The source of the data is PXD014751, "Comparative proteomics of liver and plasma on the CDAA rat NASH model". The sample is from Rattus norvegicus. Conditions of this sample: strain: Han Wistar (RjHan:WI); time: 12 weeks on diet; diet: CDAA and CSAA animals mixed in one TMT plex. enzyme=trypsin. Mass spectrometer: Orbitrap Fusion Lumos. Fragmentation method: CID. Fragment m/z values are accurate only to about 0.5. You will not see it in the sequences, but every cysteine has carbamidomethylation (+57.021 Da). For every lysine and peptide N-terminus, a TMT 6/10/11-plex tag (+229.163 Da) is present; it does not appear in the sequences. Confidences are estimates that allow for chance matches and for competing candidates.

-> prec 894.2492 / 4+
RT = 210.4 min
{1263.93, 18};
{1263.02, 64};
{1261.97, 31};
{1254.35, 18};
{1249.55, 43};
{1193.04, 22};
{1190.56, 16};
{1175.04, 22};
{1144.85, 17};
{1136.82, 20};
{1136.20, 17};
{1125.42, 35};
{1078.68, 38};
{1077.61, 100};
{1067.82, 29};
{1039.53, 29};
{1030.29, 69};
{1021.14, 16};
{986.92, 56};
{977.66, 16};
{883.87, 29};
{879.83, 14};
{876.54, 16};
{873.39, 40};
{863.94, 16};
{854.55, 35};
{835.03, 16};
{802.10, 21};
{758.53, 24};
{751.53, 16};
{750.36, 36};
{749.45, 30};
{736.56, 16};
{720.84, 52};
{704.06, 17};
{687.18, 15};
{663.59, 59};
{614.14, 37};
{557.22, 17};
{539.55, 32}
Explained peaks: y7+ (750.36); y10+ (1077.61); y10++ (539.55); y11+ (1190.56); y14++ (758.53); y15++ (802.10); y16++ (883.87); y20++ (1067.82); y21++ (1125.42); y22++ (1175.04); b6++ (557.22); b7++ (614.14); b8++ (663.59); b9++ (720.84); b12++ (854.55); b14++ (986.92); b15++ (1030.29); b17++ (1136.20); b18++ (1193.04); b19++ (1249.55); b14-H2O++ (977.66); b15-H2O++ (1021.14); b10++ or y14-H2O++ (749.45); y19++ or b25+++ (1039.53); y7+ isotope (751.53)
Proposed peptide: KADIINIVN(+0.98)GPITYSPDILPMVGPHQGVR
Assignment confidence: probable
PTMs: deamidation on N9
Calculated monoisotopic mass: 3572.9795 Da
Precursor error: -3.3 ppm
Protein match: Dimethylglycine dehydrogenase, mitochondrial (Dmgdh, Q63342)
Location: 354-382
Measured neutral mass: 3572.968 Da
Order not fixed by the main ion series: K1-N6, G10-I12, P16-D17, P20-V22, G23-R29